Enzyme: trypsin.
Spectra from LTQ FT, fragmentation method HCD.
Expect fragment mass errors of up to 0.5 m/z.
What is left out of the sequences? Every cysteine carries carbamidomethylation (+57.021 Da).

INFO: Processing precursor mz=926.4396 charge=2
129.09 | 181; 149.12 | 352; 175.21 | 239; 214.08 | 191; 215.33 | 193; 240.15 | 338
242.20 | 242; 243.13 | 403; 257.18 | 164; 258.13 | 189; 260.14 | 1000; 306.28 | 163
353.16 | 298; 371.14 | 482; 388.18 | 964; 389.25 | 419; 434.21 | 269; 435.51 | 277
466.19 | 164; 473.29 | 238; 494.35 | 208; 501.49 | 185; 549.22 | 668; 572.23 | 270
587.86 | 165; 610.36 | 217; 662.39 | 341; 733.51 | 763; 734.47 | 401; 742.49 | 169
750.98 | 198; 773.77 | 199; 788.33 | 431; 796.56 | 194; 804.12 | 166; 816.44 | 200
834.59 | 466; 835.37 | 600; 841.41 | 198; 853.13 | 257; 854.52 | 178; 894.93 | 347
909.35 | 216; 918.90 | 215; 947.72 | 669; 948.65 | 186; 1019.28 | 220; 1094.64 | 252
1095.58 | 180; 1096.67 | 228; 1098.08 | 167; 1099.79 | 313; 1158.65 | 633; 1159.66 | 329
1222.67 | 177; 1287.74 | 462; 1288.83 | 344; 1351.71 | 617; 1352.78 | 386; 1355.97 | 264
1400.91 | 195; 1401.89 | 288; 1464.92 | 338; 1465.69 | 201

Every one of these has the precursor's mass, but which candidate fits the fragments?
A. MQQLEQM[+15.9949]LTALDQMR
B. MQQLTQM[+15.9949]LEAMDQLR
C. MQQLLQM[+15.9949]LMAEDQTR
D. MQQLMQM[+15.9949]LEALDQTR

A - MQQLEQM[+15.9949]LTALDQMR.

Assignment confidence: very high
Peak labels:
m/z 175.21: y1
m/z 242.20: b2-H2O
m/z 243.13: b2-NH3
m/z 260.14: b2
m/z 306.28: y2
m/z 371.14: b3-NH3
m/z 388.18: b3
m/z 434.21: y3
m/z 473.29: a4
m/z 501.49: b4
m/z 549.22: y4
m/z 662.39: y5
m/z 733.51: y6
m/z 734.47: y6 iso1
m/z 816.44: y7-H2O
m/z 834.59: y7
m/z 947.72: y8
m/z 948.65: y8 iso1
m/z 1094.64: y9
m/z 1095.58: y9 iso1
m/z 1222.67: y10
m/z 1351.71: y11
m/z 1352.78: y11 iso1
m/z 1464.92: y12